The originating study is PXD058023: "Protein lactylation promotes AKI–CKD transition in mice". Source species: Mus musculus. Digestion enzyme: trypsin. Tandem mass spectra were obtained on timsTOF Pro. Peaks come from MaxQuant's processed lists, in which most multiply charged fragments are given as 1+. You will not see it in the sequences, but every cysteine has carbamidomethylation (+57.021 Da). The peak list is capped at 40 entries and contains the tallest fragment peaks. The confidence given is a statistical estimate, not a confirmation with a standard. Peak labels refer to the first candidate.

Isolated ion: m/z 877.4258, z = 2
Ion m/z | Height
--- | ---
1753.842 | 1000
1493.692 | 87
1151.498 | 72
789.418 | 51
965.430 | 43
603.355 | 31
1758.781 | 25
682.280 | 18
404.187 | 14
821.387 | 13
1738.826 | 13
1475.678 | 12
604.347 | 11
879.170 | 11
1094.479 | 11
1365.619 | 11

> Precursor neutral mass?
1752.837 Da, from (m/z − 1.00728) × 2.

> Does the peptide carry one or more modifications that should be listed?
Yes, it has hydroxyisobutyrylation on K4.

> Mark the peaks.
* 404.187 = y4
* 603.355 = b4
* 682.280 = y6
* 789.418 = b6
* 965.430 = y9
* 1094.479 = y10
* 1151.498 = y11
* 1365.619 = y12
* 1475.678 = y13-H2O
* 1493.692 = y13
* 1753.842 = precursor

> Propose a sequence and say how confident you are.
IFQK(hib)GESPVDYDGGR, 0.90